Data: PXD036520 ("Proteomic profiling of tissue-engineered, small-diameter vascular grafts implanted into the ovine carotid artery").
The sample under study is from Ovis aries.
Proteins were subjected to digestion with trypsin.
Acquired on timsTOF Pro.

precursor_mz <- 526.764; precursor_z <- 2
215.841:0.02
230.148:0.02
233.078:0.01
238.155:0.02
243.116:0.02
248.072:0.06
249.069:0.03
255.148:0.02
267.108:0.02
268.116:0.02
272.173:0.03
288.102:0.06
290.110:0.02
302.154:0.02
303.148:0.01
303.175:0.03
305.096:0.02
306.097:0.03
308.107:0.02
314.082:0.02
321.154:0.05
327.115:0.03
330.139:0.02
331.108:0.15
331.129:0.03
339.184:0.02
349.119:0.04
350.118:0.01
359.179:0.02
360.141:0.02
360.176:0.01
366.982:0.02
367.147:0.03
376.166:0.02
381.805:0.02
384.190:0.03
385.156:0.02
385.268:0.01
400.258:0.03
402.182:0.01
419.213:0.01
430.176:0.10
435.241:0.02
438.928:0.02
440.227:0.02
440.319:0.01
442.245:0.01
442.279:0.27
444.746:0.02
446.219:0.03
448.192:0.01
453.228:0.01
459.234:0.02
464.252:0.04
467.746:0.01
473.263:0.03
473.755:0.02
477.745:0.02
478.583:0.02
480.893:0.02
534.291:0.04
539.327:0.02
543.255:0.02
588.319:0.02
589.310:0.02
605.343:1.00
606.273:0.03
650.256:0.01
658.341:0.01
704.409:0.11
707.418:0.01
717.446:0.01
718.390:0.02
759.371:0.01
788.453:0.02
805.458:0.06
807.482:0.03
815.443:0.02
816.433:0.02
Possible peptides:
  [+43.0058]-GM[+15.9949]TVYGLPR (0.85)
PTMs: carbamylation on the N-terminus and oxidation on M2
Formula: C45H73N13O14S
Share of listed intensity explained: 59%
Protein match: Calponin-1 (CNN1, Q7YRL2)
Protein positions: 257-265
Protein's organism: Ovis aries
Observed mass: 1051.513 Da
Residues the ladder does not order: G1-M2, G6-L7, P8-R9
What each peak is: 605.343 -> y5+, 442.279 -> y4+, 331.108 -> b3-H2O+, 704.409 -> y6+, 430.176 -> b4-H2O+, 805.458 -> y7+, 248.072 -> b2+, 349.119 -> b3+, 272.173 -> y2+, 384.190 -> b4-CH4SO+, 303.175 -> y5++, 588.319 -> y5-NH3+, 255.148 -> y2-NH3+, 467.746 -> y8-H2O++, 448.192 -> b4+, 650.256 -> b6-H2O+